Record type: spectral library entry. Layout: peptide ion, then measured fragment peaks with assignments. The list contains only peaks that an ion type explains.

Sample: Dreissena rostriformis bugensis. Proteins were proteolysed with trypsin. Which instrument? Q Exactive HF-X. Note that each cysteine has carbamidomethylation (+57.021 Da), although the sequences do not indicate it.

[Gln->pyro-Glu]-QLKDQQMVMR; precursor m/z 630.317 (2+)
m/z = 101.071; abundance = 13; ion = immonium Q
m/z = 158.092; abundance = 12; ion = y1-NH3
m/z = 175.119; abundance = 75; ion = y1
m/z = 197.129; abundance = 21; ion = a2
m/z = 289.133; abundance = 14; ion = y2-NH3
m/z = 306.159; abundance = 32; ion = y2
m/z = 405.228; abundance = 29; ion = y3
m/z = 450.236; abundance = 16; ion = b4-H2O
m/z = 468.247; abundance = 44; ion = b4
m/z = 518.256; abundance = 24; ion = y8 2+
m/z = 536.270; abundance = 45; ion = y4
m/z = 621.316; abundance = 12; ion = prec-H2O 2+
m/z = 621.803; abundance = 19; ion = prec-NH3 2+
m/z = 664.327; abundance = 48; ion = y5
m/z = 775.352; abundance = 43; ion = y6-NH3
m/z = 792.386; abundance = 68; ion = y6
m/z = 890.379; abundance = 13; ion = y7-NH3
m/z = 907.410; abundance = 100; ion = y7
Confidence: 99%

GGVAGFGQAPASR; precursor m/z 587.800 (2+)
m/z = 120.081; abundance = 29; ion = immonium F
m/z = 175.119; abundance = 61; ion = y1
m/z = 186.124; abundance = 11; ion = a3
m/z = 214.119; abundance = 59; ion = b3
m/z = 316.165; abundance = 15; ion = y3-NH3
m/z = 413.212; abundance = 23; ion = y4-NH3
m/z = 430.242; abundance = 60; ion = y4
m/z = 472.241; abundance = 24; ion = y10-H2O 2+
m/z = 481.250; abundance = 19; ion = y10 2+
m/z = 501.279; abundance = 38; ion = y5
m/z = 629.336; abundance = 20; ion = y6
m/z = 686.358; abundance = 99; ion = y7
m/z = 833.426; abundance = 41; ion = y8
m/z = 890.446; abundance = 94; ion = y9
m/z = 943.483; abundance = 15; ion = y10-H2O
m/z = 961.491; abundance = 100; ion = y10
Confidence: 99%

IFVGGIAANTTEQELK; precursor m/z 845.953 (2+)
m/z = 101.071; abundance = 9; ion = immonium Q
m/z = 120.081; abundance = 56; ion = immonium F
m/z = 129.103; abundance = 35; ion = y1-H2O
m/z = 130.086; abundance = 10; ion = y1-NH3
m/z = 147.113; abundance = 25; ion = y1
m/z = 214.119; abundance = 11; ion = int(VGG)
m/z = 215.138; abundance = 17; ion = int(EL-CO)
m/z = 219.149; abundance = 11; ion = int(FV-CO)
m/z = 228.134; abundance = 23; ion = int(GGI)
m/z = 233.165; abundance = 86; ion = a2
m/z = 243.134; abundance = 14; ion = int(EL)
m/z = 247.144; abundance = 7; ion = int(FV)
m/z = 260.196; abundance = 9; ion = y2
m/z = 261.160; abundance = 100; ion = b2
m/z = 299.171; abundance = 12; ion = int(GGIA)
m/z = 327.203; abundance = 8; ion = int(VGGI)
m/z = 446.274; abundance = 17; ion = a5
m/z = 474.269; abundance = 13; ion = b5
m/z = 500.279; abundance = 8; ion = y4-NH3
m/z = 517.300; abundance = 18; ion = y4
m/z = 646.340; abundance = 10; ion = y5
m/z = 747.383; abundance = 18; ion = y6
m/z = 848.424; abundance = 14; ion = y7
m/z = 962.486; abundance = 28; ion = y8
m/z = 1033.517; abundance = 48; ion = y9
m/z = 1087.518; abundance = 8; ion = y10-NH3
m/z = 1104.553; abundance = 76; ion = y10
m/z = 1217.635; abundance = 10; ion = y11
m/z = 1274.652; abundance = 18; ion = y12
m/z = 1331.682; abundance = 48; ion = y13
m/z = 1430.739; abundance = 21; ion = y14
Confidence: 99%

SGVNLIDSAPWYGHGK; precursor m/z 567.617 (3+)
m/z = 110.071; abundance = 22; ion = immonium H
m/z = 129.102; abundance = 34; ion = y1-H2O
m/z = 136.076; abundance = 36; ion = immonium Y
m/z = 145.061; abundance = 14; ion = b2
m/z = 147.113; abundance = 14; ion = y1
m/z = 159.091; abundance = 12; ion = immonium W
m/z = 195.088; abundance = 11; ion = int(GH)
m/z = 200.139; abundance = 47; ion = int(NL-CO)
m/z = 201.123; abundance = 16; ion = int(ID-CO)
m/z = 204.135; abundance = 16; ion = y2
m/z = 214.119; abundance = 17; ion = int(VN)
m/z = 228.134; abundance = 34; ion = int(NL)
m/z = 229.117; abundance = 15; ion = int(ID)
m/z = 244.129; abundance = 16; ion = b3
m/z = 256.144; abundance = 12; ion = int(PW-CO)
m/z = 271.140; abundance = 8; ion = int(GVN)
m/z = 284.138; abundance = 17; ion = int(PW)
m/z = 298.140; abundance = 10; ion = int(IDS-H2O)
m/z = 316.151; abundance = 8; ion = int(IDS)
m/z = 341.145; abundance = 7; ion = b4-NH3
m/z = 341.192; abundance = 21; ion = y3
m/z = 358.166; abundance = 9; ion = b4
m/z = 398.215; abundance = 31; ion = y4
m/z = 422.709; abundance = 48; ion = y7 2+
m/z = 454.225; abundance = 11; ion = b5-NH3
m/z = 471.254; abundance = 17; ion = b5
m/z = 561.278; abundance = 51; ion = y5
m/z = 641.281; abundance = 13; ion = int(PWYGH)
m/z = 747.357; abundance = 31; ion = y6
m/z = 844.409; abundance = 100; ion = y7
m/z = 915.442; abundance = 12; ion = y8
m/z = 1002.476; abundance = 19; ion = y9
m/z = 1117.505; abundance = 31; ion = y10
m/z = 1230.587; abundance = 8; ion = y11
Confidence: 99%

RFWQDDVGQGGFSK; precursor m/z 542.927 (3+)
m/z = 101.071; abundance = 15; ion = immonium Q
m/z = 120.081; abundance = 39; ion = immonium F
m/z = 129.102; abundance = 79; ion = y1-H2O
m/z = 130.086; abundance = 12; ion = y1-NH3
m/z = 147.113; abundance = 29; ion = y1
m/z = 234.146; abundance = 16; ion = y2
m/z = 304.176; abundance = 11; ion = b2
m/z = 438.236; abundance = 10; ion = y4
m/z = 462.263; abundance = 9; ion = a3
m/z = 490.257; abundance = 19; ion = b3
m/z = 495.257; abundance = 38; ion = y5
m/z = 606.293; abundance = 17; ion = y6-NH3
m/z = 618.313; abundance = 16; ion = b4
m/z = 663.314; abundance = 11; ion = y7-NH3
m/z = 680.336; abundance = 61; ion = y7
m/z = 733.347; abundance = 14; ion = b5
m/z = 779.412; abundance = 11; ion = y8
m/z = 848.368; abundance = 100; ion = b6
Confidence: 99%